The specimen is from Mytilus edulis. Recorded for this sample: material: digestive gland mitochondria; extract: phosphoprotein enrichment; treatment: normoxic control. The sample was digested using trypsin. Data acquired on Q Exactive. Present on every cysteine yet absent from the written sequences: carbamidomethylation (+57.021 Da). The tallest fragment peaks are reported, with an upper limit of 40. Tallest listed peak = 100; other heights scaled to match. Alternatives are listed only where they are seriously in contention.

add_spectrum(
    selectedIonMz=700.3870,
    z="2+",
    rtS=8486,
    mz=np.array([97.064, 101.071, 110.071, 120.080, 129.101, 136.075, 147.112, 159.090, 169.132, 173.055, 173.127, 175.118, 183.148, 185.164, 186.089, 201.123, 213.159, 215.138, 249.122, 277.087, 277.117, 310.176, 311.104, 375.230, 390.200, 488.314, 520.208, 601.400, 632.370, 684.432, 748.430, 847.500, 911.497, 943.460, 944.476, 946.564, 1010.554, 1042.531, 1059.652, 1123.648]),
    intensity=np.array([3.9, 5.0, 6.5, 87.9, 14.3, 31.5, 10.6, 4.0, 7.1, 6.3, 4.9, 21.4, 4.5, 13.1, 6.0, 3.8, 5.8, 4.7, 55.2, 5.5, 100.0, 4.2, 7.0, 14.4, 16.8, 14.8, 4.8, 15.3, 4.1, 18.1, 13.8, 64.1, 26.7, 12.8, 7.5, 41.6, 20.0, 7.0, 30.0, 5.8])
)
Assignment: FEIVYM[Oxidation]LLSLR
Reliability: 99%
Modified residues: oxidation on M6
Molecular formula: C66H106N14O17S
Monoisotopic mass: 1398.7581 Da
From protein: NADH dehydrogenase [ubiquinone] iron-sulfur protein 3, mitochondrial (MEDL_313, A0A8S3PMQ7)
Taxon: Mytilus edulis
Residues whose order the peaks leave open: F1-E2, S9-L10
Peak annotations: {"277.117": "b2", "120.080": "immonium F", "847.500": "y7-CH4SO", "249.122": "a2", "946.564": "y8-CH4SO", "136.075": "immonium Y", "1059.652": "y9-CH4SO", "911.497": "y7", "175.118": "y1", "684.432": "y6-CH4SO", "390.200": "b3", "601.400": "y5", "488.314": "y4", "375.230": "y3", "748.430": "y6", "185.164": "int(IV-CO)", "311.104": "int(YM[Oxidation])", "1123.648": "y9", "213.159": "int(IV)", "173.127": "int(LS-CO)", "201.123": "int(LS)"}